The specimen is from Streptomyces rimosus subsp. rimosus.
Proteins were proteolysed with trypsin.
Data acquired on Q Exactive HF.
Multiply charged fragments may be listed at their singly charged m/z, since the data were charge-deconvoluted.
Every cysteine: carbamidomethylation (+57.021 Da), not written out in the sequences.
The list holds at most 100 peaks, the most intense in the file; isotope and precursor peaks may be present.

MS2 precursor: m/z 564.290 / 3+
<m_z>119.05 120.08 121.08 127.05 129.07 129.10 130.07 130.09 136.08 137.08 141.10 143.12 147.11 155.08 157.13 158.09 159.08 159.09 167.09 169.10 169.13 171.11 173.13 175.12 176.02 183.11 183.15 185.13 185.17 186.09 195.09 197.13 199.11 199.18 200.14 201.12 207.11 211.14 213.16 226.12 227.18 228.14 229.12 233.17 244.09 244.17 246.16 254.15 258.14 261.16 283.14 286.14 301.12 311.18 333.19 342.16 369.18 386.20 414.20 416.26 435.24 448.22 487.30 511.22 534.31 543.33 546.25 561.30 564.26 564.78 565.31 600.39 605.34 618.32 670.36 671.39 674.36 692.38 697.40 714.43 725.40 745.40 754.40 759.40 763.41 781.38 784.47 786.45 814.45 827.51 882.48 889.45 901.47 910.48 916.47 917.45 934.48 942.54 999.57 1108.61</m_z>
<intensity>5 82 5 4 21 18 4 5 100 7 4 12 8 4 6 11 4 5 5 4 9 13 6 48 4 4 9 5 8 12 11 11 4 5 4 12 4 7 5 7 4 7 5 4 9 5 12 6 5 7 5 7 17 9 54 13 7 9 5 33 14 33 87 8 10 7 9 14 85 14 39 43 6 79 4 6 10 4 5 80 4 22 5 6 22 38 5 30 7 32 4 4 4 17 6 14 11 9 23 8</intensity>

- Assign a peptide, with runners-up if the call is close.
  {"TPVHVASAFYGLDGTR": 0.99}

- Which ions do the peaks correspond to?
  imm(Y) = 136.08; imm(F) = 120.08; y6 = 618.32; y3 = 333.19; y1 = 175.12; y7 = 781.38; y4 = 448.22; b8 = 763.41; b8-H2O = 745.40; b9 = 910.48; y5 = 561.30; b4 = 435.24; a2 = 171.11; int. LD-CO = 201.12; y1-NH3 = 158.09; int. PV = 197.13; b5 = 534.31; b7-H2O = 674.36; int. PV-CO = 169.13; int. GLD = 286.14; imm(Y) isotope = 137.08; b6 = 605.34; int. VAS = 258.14; imm(F) isotope = 121.08; int. LD = 229.12; b2 = 199.11; int. AS = 159.08; a9 = 882.48; b7 = 692.38

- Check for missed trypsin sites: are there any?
  It has none.

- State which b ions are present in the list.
  b2, b4, b5, b6, b7, b8 and b9.

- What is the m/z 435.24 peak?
  At m/z 435.24 the ion is b4, which denotes the first 4 residues (TPVH), charge 1+.

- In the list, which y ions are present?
  y1, y3, y4, y5, y6 and y7.